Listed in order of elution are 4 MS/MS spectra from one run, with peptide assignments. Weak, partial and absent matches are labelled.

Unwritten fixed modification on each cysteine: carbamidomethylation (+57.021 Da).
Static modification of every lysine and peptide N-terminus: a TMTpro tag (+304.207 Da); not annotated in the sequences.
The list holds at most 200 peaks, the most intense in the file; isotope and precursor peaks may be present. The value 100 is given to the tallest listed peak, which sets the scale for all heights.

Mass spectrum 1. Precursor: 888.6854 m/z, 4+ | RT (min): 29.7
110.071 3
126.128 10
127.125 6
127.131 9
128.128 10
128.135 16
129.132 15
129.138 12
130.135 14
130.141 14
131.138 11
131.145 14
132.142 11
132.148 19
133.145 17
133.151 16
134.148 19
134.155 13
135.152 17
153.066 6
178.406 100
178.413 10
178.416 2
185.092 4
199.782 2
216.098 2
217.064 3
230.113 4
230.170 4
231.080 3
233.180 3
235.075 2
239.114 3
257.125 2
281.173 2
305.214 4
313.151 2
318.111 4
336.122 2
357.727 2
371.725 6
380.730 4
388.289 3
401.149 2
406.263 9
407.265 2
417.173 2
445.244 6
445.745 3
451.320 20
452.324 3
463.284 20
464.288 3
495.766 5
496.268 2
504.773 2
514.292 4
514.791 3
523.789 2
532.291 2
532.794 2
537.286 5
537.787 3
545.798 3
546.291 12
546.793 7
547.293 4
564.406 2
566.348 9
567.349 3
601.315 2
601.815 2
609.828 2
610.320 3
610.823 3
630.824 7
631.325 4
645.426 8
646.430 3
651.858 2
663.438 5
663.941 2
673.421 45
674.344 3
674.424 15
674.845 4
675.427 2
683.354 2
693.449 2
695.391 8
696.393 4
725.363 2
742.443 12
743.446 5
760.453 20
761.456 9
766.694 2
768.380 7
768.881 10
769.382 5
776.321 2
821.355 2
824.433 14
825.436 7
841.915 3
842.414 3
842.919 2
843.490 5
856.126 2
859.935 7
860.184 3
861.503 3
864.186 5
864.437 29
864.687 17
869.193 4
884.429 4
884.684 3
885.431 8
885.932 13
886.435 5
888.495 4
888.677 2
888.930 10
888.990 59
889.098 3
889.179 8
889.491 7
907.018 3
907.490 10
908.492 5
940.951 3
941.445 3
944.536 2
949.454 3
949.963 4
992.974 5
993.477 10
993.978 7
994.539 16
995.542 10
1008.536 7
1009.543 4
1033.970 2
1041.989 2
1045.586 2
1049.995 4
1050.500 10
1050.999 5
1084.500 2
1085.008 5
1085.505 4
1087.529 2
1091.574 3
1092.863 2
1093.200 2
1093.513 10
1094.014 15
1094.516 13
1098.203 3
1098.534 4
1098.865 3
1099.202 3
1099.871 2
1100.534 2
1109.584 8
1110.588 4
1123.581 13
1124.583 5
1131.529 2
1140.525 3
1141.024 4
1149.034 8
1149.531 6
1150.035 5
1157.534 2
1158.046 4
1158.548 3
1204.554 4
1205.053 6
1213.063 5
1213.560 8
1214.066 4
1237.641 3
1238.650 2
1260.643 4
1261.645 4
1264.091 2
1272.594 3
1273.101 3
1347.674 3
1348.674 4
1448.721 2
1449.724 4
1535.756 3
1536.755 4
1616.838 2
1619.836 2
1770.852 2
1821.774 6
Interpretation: TGPLSM[+15.9949]TTQQSNSQSFSTSHEGLEEDK via the M+1 peak, probability 99%
Modifications: oxidation on M6
Annotation: immonium H 110.071 | tag reporter 126.128 | tag reporter 127.125 | tag reporter 127.131 | tag reporter 128.128 | tag reporter 128.135 | tag reporter 129.132 | tag reporter 129.138 | tag reporter 130.135 | tag reporter 130.141 | tag reporter 131.138 | tag reporter 131.145 | tag reporter 132.142 | tag reporter 132.148 | tag reporter 133.145 | tag reporter 133.151 | tag reporter 134.148 | tag reporter 134.155 | tag reporter 135.152 | QS internal 216.098 | SM[+15.9949]-H2O internal 217.064 | TQ internal 230.113 | SM[+15.9949] internal 235.075 | QQ internal 257.125 | tag ion 305.214 | SM[+15.9949]T-H2O internal 318.111 | SM[+15.9949]T internal 336.122 | b1 406.263 | b1 iso1 407.265 | QSNS internal 417.173 | y1 451.320 | y1 iso1 452.324 | b2 463.284 | b2 iso1 464.288 | y2 566.348 | y2 iso1 567.349 | y8^2 630.824 | y8^2 iso1 631.325 | a4 645.426 | a4 iso1 646.430 | b4 673.421 | y9^2 674.344 | b4 iso1 674.424 | y9^2 iso1 674.845 | b4 iso2 675.427 | y3 695.391 | y3 iso1 696.393 | b5-H2O 742.443 | b5-H2O iso1 743.446 | b5 760.453 | b5 iso1 761.456 | y11^2 768.380 | y11^2 iso1 768.881 | y11^2 iso2 769.382 | y4 824.433 | y4 iso1 825.436 | y12^2 841.915 | y12^2 iso1 842.414 | y12^2 iso2 842.919 | b6-CH4SO 843.490 | y13^2 885.431 | y13^2 iso1 885.932 | y13^2 iso2 886.435 | b6 907.490 | b6 iso1 908.492 | y14-NH3^2 940.951 | b7-CH4SO 944.536 | y14^2 949.454 | y14^2 iso1 949.963 | y15^2 992.974 | y15^2 iso1 993.477 | y15^2 iso2 993.978 | y6 994.539 | y6 iso1 995.542 | b7 1008.536 | b7 iso1 1009.543 | b8-CH4SO 1045.586 | y16^2 1049.995 | y16^2 iso1 1050.500 | y16^2 iso2 1050.999 | y17-H2O^2 1084.500 | y17-NH3^2 1085.008 | y17-NH3^2 iso1 1085.505 | b8-H2O 1091.574 | y17^2 1093.513 | y17^2 iso1 1094.014 | y17^2 iso2 1094.516 | b8 1109.584 | b8 iso1 1110.588 | y7 1123.581 | y7 iso1 1124.583 | y18-NH3^2 1149.034 | y18-NH3^2 iso1 1149.531 | y18-NH3^2 iso2 1150.035 | y18^2 1157.534 | y19-NH3^2 1213.063 | y19-NH3^2 iso1 1213.560 | y19-NH3^2 iso2 1214.066 | b9 1237.641 | b9 iso1 1238.650 | y8 1260.643 | y8 iso1 1261.645 | y9 1347.674 | b10-NH3 1348.674 | y10 1448.721 | y10 iso1 1449.724 | y11 1535.756 | y11 iso1 1536.755

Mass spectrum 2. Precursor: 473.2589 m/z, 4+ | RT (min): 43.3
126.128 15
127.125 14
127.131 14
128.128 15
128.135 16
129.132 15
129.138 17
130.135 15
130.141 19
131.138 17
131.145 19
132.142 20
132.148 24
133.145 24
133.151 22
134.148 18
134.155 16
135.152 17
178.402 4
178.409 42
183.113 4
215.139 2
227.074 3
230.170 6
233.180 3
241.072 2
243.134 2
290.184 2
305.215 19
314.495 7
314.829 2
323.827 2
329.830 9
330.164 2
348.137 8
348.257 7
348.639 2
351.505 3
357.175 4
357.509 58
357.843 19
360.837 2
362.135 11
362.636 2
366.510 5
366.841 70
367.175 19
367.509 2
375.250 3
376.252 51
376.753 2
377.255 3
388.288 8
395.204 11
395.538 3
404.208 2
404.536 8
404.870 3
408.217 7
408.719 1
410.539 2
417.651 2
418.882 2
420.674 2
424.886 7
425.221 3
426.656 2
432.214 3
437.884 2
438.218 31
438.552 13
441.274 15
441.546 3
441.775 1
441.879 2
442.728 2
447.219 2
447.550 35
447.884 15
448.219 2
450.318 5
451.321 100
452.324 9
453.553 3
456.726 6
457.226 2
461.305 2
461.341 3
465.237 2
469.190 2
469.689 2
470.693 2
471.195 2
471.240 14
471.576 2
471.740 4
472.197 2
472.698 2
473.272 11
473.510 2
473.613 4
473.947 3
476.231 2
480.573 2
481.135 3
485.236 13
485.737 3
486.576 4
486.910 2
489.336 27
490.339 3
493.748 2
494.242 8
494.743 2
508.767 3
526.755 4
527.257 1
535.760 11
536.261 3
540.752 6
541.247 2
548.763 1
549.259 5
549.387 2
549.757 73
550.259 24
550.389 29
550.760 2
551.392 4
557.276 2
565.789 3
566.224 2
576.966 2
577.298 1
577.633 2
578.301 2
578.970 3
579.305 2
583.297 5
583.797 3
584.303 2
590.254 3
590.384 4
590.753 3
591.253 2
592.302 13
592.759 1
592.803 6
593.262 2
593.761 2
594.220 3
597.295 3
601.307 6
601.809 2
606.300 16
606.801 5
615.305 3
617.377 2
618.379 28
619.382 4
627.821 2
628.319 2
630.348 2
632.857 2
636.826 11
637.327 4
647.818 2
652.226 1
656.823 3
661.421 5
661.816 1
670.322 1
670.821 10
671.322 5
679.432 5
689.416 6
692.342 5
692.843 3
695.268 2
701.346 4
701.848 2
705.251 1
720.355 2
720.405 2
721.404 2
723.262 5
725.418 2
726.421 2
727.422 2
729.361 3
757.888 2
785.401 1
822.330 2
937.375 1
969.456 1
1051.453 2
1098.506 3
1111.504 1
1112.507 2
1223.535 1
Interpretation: ALEAANGELEVK plus a calcium ion in place of two protons (+37.947 Da), site not determined, probability 90%
Annotation: tag reporter 126.128 | tag reporter 127.125 | tag reporter 127.131 | tag reporter 128.128 | tag reporter 128.135 | tag reporter 129.132 | tag reporter 129.138 | tag reporter 130.135 | tag reporter 130.141 | tag reporter 131.138 | tag reporter 131.145 | tag reporter 132.142 | tag reporter 132.148 | tag reporter 133.145 | tag reporter 133.151 | tag reporter 134.148 | tag reporter 134.155 | tag reporter 135.152 | tag ion 305.215 | a1 348.257 | b1 376.252 | b1 iso1 377.255 | y1 451.321 | y1 iso1 452.324 | a2 461.341 | b2 489.336 | b2 iso1 490.339 | y6^2 508.767 | y2 550.389 | y2 iso1 551.392 | y7-NH3^2 557.276 | y7^2 565.789 | a3 590.384 | y8-H2O^2 592.302 | y8-H2O^2 iso1 592.803 | y8^2 601.307 | y8^2 iso1 601.809 | b3 618.379 | b3 iso1 619.382 | y9-H2O^2 627.821 | y9-NH3^2 628.319 | y9^2 636.826 | y9^2 iso1 637.327 | y3-H2O 661.421 | y3 679.432 | b4 689.416 | y10-H2O^2 692.342 | y10-H2O^2 iso1 692.843 | y10^2 701.346 | y10^2 iso1 701.848 | y11^2 757.888 | b8 1098.506

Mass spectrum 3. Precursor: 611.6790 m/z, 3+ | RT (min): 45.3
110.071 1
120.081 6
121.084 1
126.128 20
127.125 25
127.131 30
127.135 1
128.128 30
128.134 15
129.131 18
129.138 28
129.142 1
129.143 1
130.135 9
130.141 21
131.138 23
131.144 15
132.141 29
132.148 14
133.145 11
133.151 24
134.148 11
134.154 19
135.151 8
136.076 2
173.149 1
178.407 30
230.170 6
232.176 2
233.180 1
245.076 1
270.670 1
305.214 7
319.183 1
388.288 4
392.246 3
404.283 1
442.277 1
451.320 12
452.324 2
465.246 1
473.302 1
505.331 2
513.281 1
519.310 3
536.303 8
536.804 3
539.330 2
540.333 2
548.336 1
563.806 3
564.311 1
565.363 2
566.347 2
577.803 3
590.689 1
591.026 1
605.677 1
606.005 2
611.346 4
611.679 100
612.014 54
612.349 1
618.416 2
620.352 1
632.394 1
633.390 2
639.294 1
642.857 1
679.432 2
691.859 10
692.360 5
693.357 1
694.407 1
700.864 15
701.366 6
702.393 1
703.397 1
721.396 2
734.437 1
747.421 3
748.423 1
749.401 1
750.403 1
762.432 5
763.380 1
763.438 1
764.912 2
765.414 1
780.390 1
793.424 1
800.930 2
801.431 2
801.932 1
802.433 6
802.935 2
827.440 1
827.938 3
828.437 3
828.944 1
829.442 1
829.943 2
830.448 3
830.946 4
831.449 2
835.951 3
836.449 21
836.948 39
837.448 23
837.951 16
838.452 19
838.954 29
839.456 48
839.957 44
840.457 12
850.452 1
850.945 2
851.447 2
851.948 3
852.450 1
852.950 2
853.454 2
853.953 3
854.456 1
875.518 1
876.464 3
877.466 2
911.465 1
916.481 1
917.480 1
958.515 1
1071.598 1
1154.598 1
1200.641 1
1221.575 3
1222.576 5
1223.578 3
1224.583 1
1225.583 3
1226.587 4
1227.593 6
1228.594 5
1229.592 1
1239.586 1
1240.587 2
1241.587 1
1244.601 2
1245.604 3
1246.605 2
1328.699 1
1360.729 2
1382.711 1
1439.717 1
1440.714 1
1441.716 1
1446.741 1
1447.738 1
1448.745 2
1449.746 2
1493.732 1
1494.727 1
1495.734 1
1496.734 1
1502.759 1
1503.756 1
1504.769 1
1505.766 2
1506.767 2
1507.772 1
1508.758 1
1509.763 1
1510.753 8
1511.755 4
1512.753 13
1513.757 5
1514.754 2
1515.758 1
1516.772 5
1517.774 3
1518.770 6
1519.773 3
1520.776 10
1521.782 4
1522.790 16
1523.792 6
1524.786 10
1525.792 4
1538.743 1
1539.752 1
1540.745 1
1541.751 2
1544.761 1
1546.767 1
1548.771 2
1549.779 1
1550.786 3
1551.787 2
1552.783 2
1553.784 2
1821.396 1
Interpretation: SIQEIQELDK plus a sodium ion in place of a proton (+21.982 Da), site not determined, probability 40%
Annotation: tag reporter 126.128 | tag reporter 127.125 | tag reporter 127.131 | tag reporter 127.135 | tag reporter 128.128 | tag reporter 128.134 | tag reporter 129.131 | tag reporter 129.138 | tag reporter 129.142 | tag reporter 129.143 | tag reporter 130.135 | tag reporter 130.141 | tag reporter 131.138 | tag reporter 131.144 | tag reporter 132.141 | tag reporter 132.148 | tag reporter 133.145 | tag reporter 133.151 | tag reporter 134.148 | tag reporter 134.154 | tag reporter 135.151 | tag ion 305.214 | b1 392.246 | y1 451.320 | y1 iso1 452.324 | b2 505.331 | y6^2 536.303 | y6^2 iso1 536.804 | y2-H2O 548.336 | y2 566.347 | precursor-H2O^3 605.677 | precursor-NH3^3 606.005 | precursor^3 611.679 | precursor^3 iso1 612.014 | precursor^3 iso2 612.349 | b3 633.390 | y3 679.432 | y9^2 721.396 | a4 734.437 | b4 762.432 | b4 iso1 763.438 | y4 830.448 | y4 iso1 831.449 | b5 875.518 | y5 958.515 | y6 1071.598 | b7 1154.598 | y7 1200.641 | y8 1328.699 | b9 1382.711

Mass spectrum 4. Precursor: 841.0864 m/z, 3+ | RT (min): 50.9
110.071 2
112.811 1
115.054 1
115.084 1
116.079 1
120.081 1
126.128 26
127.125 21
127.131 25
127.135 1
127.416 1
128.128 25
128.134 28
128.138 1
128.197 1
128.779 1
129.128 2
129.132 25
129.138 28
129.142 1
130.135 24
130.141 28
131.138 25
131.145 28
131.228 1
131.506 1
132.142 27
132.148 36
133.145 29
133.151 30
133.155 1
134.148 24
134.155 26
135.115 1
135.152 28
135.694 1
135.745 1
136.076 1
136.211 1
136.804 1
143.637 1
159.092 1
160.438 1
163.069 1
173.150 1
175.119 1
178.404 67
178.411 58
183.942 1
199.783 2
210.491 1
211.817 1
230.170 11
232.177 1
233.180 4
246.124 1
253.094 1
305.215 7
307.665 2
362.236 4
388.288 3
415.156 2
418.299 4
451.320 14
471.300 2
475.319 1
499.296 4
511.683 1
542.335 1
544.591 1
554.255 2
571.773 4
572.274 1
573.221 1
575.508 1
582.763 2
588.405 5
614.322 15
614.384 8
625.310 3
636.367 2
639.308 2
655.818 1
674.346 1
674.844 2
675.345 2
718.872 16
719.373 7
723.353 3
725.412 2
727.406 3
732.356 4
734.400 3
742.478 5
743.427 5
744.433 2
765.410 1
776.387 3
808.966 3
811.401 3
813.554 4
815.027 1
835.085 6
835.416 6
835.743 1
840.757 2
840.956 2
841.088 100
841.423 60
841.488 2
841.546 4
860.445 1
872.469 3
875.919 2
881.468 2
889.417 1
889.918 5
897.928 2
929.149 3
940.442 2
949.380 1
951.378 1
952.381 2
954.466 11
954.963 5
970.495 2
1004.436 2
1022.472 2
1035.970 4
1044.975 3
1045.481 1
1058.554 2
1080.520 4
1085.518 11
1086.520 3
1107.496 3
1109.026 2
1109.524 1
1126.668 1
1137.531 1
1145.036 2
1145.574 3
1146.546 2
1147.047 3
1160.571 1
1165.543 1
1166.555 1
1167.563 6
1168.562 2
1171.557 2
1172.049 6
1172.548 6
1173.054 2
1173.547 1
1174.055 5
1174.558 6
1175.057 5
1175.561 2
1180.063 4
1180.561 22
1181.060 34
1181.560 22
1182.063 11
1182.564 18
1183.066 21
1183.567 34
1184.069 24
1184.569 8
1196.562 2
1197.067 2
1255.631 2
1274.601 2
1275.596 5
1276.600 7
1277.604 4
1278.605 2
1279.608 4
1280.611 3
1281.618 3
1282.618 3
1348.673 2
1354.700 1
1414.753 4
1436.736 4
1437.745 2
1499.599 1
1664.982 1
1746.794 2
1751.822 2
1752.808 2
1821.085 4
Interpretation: GHDLNEDGLVSWEEYK plus a sodium ion in place of a proton (+21.982 Da), site not determined, probability 90%
Annotation: immonium H 110.071 | tag reporter 126.128 | tag reporter 127.125 | tag reporter 127.131 | tag reporter 127.135 | tag reporter 128.128 | tag reporter 128.134 | tag reporter 128.138 | tag reporter 129.128 | tag reporter 129.132 | tag reporter 129.138 | tag reporter 129.142 | tag reporter 130.135 | tag reporter 130.141 | tag reporter 131.138 | tag reporter 131.145 | tag reporter 132.142 | tag reporter 132.148 | tag reporter 133.145 | tag reporter 133.151 | tag reporter 133.155 | tag reporter 134.148 | tag reporter 134.155 | tag reporter 135.152 | immonium Y 136.076 | immonium W 159.092 | tag ion 305.215 | b3^2 307.665 | b1 362.236 | y1 451.320 | a2 471.300 | b2 499.296 | b7^2 554.255 | b8^2 582.763 | b3 614.322 | y2 614.384 | b9^2 639.308 | b11-H2O^2 723.353 | y3-H2O 725.412 | b4 727.406 | b11^2 732.356 | y3 743.427 | y3 iso1 744.433 | y10^2 776.387 | precursor-H2O^3 835.085 | precursor-H2O^3 iso1 835.416 | precursor^3 841.088 | precursor^3 iso1 841.423 | y4 872.469 | y12-NH3^2 889.417 | b13^2 889.918 | y12^2 897.928 | y13^2 954.466 | y13^2 iso1 954.963 | b6 970.495 | b15^2 1035.970 | y5 1058.554 | y15^2 1080.520 | b7 1107.496 | y6 1145.574 | y9 1414.753

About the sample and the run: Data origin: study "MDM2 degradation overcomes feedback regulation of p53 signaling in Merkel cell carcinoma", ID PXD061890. This sample is of Homo sapiens origin. The proteins were cleaved with trypsin. The fragmentation method was HCD, and the measurements were made on Orbitrap Fusion Lumos.